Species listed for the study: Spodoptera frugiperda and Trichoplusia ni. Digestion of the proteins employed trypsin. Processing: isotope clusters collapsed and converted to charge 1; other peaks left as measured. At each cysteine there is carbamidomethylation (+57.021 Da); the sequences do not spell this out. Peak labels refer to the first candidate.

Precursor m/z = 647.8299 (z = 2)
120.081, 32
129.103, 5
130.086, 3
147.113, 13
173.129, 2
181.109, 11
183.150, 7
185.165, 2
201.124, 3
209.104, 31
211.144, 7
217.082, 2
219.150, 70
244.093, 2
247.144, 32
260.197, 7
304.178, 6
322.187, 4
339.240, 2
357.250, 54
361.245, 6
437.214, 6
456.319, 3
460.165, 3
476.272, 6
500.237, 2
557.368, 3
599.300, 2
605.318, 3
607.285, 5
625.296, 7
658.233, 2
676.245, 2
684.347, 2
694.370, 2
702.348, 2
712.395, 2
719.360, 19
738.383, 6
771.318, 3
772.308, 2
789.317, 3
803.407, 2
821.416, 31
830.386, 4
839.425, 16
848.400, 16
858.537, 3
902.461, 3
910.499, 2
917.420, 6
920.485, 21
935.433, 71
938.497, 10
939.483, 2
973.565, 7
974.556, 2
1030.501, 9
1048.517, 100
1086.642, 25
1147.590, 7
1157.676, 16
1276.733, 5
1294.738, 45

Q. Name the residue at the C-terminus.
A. Lysine, i.e. K.

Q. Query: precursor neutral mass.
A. By the relation M = (m/z − 1.00728) × 2, M is 1293.645 Da.

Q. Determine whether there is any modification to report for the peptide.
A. Negative.

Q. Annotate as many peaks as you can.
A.
m/z 147.113: y1
m/z 260.197: y2
m/z 361.245: y3
m/z 476.272: y4
m/z 605.318: y5
m/z 719.360: y6
m/z 848.400: y7
m/z 935.433: y8
m/z 1048.517: y9
m/z 1147.590: y10
m/z 247.144: b2
m/z 129.103: y1-H2O
m/z 130.086: y1-NH3
m/z 830.386: y7-H2O
m/z 917.420: y8-H2O
m/z 1030.501: y9-H2O
m/z 219.150: a2
m/z 173.129: LS-CO internal
m/z 201.124: LS internal
m/z 217.082: SE internal
m/z 244.093: EN internal
m/z 460.165: SENE internal
m/z 120.081: immonium F

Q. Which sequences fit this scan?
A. FVLSENEDTLK
Assignment confidence: 99%
Lower-ranked matches: -

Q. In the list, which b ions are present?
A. b2.